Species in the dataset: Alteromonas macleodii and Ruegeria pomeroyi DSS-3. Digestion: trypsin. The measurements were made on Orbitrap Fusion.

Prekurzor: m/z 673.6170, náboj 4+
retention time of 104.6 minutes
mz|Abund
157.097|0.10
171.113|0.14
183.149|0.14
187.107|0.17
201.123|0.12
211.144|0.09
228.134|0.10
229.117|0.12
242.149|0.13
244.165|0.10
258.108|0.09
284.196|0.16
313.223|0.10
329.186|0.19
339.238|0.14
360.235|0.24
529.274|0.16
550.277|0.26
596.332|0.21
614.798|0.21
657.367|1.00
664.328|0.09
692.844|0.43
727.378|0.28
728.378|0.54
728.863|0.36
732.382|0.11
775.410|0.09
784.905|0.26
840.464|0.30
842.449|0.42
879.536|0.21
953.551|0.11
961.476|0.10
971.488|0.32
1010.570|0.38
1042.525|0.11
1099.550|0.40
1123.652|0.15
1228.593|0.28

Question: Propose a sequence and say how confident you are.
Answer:
  LGIPLKEQMILAGVEGAENAPAEGRK | secure

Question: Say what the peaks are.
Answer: internal-GV at 157.097 | b_2 at 171.113 | internal-IP-CO at 183.149 | internal-VE-CO at 201.123 | internal-IP at 211.144 | internal-AGV at 228.134 | internal-VE at 229.117 | internal-LAG at 242.149 | internal-EQ at 258.108 | b_3 at 284.196 | y_6^2 at 329.186 | internal-PLK at 339.238 | y_3 at 360.235 | y_11^2 at 550.277 | y_12^2 at 614.798 | y_6 at 657.367 | y_13^2 at 664.328 | y_14^2 at 692.844 | internal-PLKEQM at 727.378 | y_16^2 at 784.905 | y_8 at 842.449 | b_8 at 879.536 | y_9 at 971.488 | b_9 at 1010.570 | y_10 at 1042.525 | y_11 at 1099.550 | b_10 at 1123.652 | y_12 at 1228.593